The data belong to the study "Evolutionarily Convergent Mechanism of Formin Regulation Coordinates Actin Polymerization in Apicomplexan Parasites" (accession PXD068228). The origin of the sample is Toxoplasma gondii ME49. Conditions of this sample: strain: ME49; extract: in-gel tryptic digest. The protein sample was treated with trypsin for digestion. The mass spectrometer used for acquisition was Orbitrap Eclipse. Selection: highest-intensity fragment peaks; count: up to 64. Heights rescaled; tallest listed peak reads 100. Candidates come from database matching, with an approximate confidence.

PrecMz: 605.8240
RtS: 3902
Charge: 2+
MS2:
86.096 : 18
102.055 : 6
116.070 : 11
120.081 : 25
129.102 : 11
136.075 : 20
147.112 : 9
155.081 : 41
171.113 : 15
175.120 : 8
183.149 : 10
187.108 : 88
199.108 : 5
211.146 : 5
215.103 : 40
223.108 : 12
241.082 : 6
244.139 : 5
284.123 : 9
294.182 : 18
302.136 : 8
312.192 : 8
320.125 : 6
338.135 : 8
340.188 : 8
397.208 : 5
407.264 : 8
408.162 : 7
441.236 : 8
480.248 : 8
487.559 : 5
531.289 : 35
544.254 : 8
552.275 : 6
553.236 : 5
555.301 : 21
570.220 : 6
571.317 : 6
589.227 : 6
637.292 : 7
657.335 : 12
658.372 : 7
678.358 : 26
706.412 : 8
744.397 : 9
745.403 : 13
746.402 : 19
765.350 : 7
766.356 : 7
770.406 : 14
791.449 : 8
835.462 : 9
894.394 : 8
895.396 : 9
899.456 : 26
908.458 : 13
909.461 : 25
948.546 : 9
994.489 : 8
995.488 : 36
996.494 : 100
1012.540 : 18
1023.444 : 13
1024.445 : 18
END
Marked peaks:
- 147.11: y1
- 397.21: y3
- 657.34: y5
- 770.41: y6
- 899.46: y7
- 1012.54: y8
- 555.30: y9^2
- 199.11: b2
- 312.19: b3
- 441.24: b4
- 129.10: y1-H2O
- 480.25: y4-CH4SO
- 706.41: y6-CH4SO
- 835.46: y7-CH4SO
- 948.55: y8-CH4SO
- 294.18: b3-H2O
- 171.11: a2
- 340.19: PLE internal
- 86.10: Imm-L/I
- 102.06: Imm-E
- 136.08: Imm-Y
Candidate peptides:
1) TPLEIIM[Oxidation]YSK, firm, 99%
Modified residues: oxidation on M7
Formula: C55H91N11O17S
Calculated mass: 1209.6315 Da
Mass error: +1.6 ppm
Matched intensity: 27%
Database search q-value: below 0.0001
Source protein: MC family transporter, putative (TGME49_208790, A0A125YYK4)
Location: 30-39
Organism: Toxoplasma gondii